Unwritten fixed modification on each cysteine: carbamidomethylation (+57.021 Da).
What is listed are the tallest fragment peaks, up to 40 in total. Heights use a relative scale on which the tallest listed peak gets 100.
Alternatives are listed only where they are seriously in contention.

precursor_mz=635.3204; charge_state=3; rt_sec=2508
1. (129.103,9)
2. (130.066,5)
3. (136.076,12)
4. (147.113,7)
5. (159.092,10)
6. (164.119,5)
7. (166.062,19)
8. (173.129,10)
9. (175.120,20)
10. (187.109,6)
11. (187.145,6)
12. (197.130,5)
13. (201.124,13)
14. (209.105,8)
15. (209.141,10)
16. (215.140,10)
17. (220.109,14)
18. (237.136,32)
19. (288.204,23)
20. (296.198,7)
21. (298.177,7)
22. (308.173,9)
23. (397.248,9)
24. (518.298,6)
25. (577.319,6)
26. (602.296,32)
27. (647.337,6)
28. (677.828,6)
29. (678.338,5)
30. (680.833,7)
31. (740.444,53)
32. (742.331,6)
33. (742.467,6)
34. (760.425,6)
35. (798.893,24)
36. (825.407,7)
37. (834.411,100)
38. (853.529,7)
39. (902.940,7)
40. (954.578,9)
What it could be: {"VHALEQVSQELETQLR plus an aluminium ion in place of three protons (+23.958 Da), site not determined": "30%"}
Annotated peaks:
175.120  y1
187.109  internal VS
209.105  internal HA
209.141  a2
237.136  b2
288.204  y2
308.173  b3
602.296  y15^3
677.828  y11^2
798.893  y13^2
825.407  y14-H2O^2
834.411  y14^2
902.940  y15^2

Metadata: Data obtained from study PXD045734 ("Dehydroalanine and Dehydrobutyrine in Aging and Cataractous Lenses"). Organism(s): Homo sapiens. Protease used: trypsin. Recorded with HCD fragmentation (instrument: Q Exactive).